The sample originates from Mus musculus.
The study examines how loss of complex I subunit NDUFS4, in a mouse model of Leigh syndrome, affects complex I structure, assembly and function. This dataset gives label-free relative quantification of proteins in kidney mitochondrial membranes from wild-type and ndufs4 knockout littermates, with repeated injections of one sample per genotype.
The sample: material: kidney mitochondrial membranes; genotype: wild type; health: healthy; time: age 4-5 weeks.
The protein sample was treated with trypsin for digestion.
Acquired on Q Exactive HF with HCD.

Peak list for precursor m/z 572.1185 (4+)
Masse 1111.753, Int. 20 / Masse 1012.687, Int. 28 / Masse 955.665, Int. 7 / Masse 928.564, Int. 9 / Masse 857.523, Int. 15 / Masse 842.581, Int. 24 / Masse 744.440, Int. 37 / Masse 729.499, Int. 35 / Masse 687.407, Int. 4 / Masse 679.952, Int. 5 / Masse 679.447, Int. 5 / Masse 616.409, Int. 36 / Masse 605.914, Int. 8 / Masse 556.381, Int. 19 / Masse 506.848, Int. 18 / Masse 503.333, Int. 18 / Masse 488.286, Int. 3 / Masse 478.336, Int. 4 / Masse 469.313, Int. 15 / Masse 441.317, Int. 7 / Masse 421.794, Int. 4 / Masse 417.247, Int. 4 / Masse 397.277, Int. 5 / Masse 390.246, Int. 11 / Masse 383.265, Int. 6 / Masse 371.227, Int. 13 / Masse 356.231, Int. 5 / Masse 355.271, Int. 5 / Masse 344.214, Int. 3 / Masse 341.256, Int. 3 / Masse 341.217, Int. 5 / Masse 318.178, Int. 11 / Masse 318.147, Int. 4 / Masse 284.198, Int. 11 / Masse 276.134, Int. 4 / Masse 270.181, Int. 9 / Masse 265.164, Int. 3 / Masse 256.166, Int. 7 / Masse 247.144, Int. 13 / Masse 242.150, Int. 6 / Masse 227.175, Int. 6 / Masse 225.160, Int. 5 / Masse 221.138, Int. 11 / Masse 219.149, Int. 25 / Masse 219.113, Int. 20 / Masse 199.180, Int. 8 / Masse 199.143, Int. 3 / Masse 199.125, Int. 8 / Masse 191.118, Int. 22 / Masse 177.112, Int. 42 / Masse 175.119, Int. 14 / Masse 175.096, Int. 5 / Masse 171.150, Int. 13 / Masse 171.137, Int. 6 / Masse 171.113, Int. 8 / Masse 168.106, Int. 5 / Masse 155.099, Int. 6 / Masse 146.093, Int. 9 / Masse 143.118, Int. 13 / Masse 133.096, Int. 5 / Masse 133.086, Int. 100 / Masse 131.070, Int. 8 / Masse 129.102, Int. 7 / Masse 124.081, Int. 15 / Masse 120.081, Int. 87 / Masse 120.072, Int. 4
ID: KGGLIFAGLAFVVGLLIILSKR
ID confidence: confident
PTMs: none; Formula: C111H189N27O24; Error: +2.2 ppm; Share of listed intensity explained: 70%; Bond coverage: 16 of 21; Residues the ladder does not order: K1-L4, F6-A7, S20-K21
What each peak is: 120.081 is imm. F; 143.118 is int GL-CO; 171.113 is int GL; 171.150 is int VV-CO; 175.119 is y1; 191.118 is int FA-CO; 199.143 is int VV; 199.180 is int LI-CO; 219.113 is int FA; 219.149 is int FV-CO; 227.175 is int LI; 242.150 is int AGL; 247.144 is int FV; 256.166 is int VVG; 270.181 is int VGL; 276.134 is int FAG; 284.198 is int GLI; 318.178 is int AFV; 341.217 is int GGLI; 344.214 is b7++; 356.231 is b4; 383.265 is int VGLL; 390.246 is y3; 397.277 is int GLLI; 417.247 is int AFVV; 421.794 is y7++; 441.317 is a5; 469.313 is b5; 478.336 is y8++; 503.333 is y4; 506.848 is y9++; 556.381 is y10++; 605.914 is y11++; 616.409 is y5; 679.447 is y12++; 679.952 is y12++ 13C; 729.499 is y6; 744.440 is b8; 842.581 is y7; 857.523 is b9; 928.564 is b10; 955.665 is y8; 1012.687 is y9; 1111.753 is y10